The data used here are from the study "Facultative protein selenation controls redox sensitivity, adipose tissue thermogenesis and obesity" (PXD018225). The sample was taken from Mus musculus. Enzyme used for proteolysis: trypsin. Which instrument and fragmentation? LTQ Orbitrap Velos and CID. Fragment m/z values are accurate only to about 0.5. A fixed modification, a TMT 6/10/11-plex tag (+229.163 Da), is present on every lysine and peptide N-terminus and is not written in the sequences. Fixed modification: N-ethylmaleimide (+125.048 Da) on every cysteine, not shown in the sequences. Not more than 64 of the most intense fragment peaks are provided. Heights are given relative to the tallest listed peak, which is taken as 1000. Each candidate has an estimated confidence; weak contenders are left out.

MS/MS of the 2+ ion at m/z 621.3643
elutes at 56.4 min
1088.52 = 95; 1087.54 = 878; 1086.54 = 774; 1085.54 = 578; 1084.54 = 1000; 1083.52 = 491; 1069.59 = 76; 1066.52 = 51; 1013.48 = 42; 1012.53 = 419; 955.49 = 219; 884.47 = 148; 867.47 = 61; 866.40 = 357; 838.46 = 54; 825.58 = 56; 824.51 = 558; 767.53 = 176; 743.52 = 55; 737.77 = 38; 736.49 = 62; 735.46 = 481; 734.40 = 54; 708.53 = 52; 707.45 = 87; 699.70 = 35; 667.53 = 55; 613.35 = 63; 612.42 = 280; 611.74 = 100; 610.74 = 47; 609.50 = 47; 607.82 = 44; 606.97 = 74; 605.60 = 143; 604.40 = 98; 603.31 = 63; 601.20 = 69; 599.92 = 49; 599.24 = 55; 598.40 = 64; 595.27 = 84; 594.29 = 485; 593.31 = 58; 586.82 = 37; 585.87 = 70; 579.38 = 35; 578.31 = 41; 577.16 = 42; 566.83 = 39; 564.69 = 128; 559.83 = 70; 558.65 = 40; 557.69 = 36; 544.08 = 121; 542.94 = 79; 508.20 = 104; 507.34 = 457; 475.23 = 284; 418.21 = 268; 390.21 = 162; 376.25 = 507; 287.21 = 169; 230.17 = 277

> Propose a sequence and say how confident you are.
GMGFLMK
Est. probability: 0.95
Competing matches: none in contention

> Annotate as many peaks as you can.
mz,ion
376.25,y1
507.34,y2
767.53,y4
824.51,y5
955.49,y6
287.21,b1
418.21,b2
475.23,b3
735.46,b5
866.40,b6
603.31,y3-NH3
604.40,b4-H2O
390.21,a2
707.45,a5
838.46,a6
612.42,precursor-H2O^2+
508.20,y2 iso1
736.49,b5 iso1
825.58,y5 iso1
867.47,b6 iso1

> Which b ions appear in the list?
b1, b2, b3, b5 and b6.

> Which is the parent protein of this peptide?
Stalled ribosome sensor GCN1 (Gcn1, E9PVA8), residues 2531 to 2537.

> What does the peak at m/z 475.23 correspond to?
m/z 475.23 is b3: the first 3 residues (GMG), charge 1+.

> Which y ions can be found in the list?
y1, y2, y4, y5 and y6.